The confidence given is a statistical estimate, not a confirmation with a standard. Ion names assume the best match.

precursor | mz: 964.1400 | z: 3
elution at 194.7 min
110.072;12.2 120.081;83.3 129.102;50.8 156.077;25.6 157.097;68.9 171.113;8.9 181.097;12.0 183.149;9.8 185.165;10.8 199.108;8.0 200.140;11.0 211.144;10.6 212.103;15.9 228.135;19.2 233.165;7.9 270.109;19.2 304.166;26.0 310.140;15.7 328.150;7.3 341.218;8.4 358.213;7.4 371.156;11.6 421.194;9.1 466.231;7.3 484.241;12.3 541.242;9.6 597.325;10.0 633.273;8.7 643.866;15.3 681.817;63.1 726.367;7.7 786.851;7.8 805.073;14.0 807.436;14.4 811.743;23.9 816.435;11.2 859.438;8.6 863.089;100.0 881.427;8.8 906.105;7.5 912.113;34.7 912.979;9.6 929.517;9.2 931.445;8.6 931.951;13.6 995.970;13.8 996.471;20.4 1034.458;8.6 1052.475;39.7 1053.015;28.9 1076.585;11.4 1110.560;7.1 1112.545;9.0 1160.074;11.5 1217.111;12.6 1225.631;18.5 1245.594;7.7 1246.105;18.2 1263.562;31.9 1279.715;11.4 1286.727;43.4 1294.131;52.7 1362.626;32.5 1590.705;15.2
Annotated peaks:
m/z 156.077: y1
m/z 421.194: y3
m/z 633.273: y5
m/z 1362.626: y11
m/z 681.817: y11++
m/z 931.445: y16++
m/z 995.970: y17++
m/z 1245.594: y22++
m/z 1294.131: y23++
m/z 863.089: y23+++
m/z 912.113: y24+++
m/z 157.097: b1
m/z 304.166: b2
m/z 129.102: a1
m/z 270.109: int. PGD
m/z 371.156: int. PGDT
m/z 484.241: int. PGDTI
m/z 597.325: int. PGDTIL
m/z 110.072: immonium H
m/z 120.081: immonium F
m/z 931.951: y16++ M+1
m/z 996.471: y17++ M+1
m/z 1246.105: y22++ M+1
Match: (+43.01)-IFPGDTILETGEVIPPMKEFPDQHH, 90%
Elemental formula: C131H196N32O40S | Calculated mass: 2889.4007 Da | Precursor error: -0.9 ppm | Residues whose order the peaks leave open: G4-L8, T10-I14, P15-F20, P21-D22, Q23-H24

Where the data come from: The sample comes from Homo sapiens. Recorded for this sample: material: cells; strain: 143B.TK- and its rho0 derivative (mixed); method: SILAC labelling, Q Exactive; silac mix: rho0 cells versus parental 143B.TK- cells. Fragmentation by HCD.